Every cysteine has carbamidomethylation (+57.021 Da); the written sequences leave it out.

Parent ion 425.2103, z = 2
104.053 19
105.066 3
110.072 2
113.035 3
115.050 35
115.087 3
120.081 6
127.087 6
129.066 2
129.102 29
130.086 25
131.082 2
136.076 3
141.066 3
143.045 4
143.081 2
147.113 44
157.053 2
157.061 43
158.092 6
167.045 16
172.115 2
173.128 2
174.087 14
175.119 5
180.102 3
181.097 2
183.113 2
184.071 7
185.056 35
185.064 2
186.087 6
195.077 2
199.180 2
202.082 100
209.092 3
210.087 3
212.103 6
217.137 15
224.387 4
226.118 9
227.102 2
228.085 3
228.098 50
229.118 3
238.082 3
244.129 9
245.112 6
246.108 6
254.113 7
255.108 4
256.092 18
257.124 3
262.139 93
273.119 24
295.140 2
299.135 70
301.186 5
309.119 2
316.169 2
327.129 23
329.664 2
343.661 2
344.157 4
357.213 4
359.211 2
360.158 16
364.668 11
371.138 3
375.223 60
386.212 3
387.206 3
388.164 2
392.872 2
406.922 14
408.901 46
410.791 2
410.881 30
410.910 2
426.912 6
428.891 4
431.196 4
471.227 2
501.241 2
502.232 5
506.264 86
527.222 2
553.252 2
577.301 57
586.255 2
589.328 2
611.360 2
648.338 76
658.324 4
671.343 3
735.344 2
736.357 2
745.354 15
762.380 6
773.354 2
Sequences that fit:
1) SNAAMLDK, 0.99
Chemical formula: C34H60N10O13S
Intensity explained: 62%
Backbone bonds with an ion: 7 of 7
Peak assignments: 104.053 immonium M, 115.087 AA-CO internal, 129.102 y1-H2O, 130.086 y1-NH3, 143.081 AA internal, 147.113 y1, 158.092 NA-CO internal, 174.087 a2, 184.071 b2-H2O, 185.056 b2-NH3, 186.087 NA internal, 202.082 b2, 229.118 LD internal, 244.129 y2-H2O, 245.112 y2-NH3, 255.108 b3-H2O, 256.092 b3-NH3, 257.124 NAA internal, 262.139 y2, 273.119 b3, 316.169 AML internal, 327.129 b4-NH3, 344.157 b4, 357.213 y3-H2O, 360.158 MLD internal, 375.223 y3, 387.206 AAML internal, 388.164 NAAM internal, 431.196 AMLD internal, 506.264 y4, 577.301 y5, 648.338 y6, 745.354 y7-NH3, 762.380 y7

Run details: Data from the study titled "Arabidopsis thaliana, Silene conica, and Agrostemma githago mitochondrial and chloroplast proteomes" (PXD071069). Experimental condition: organism: Arabidopsis thaliana; strain: Col-0; material: purified chloroplasts from rosette leaves; time: about 9 weeks after sowing; medium: potting mix, short day (10 h light); extract: PreOmics iST lysis, S-trap tryptic digest. The digestion used trypsin. Instrument: Q Exactive HF (fragmentation by HCD).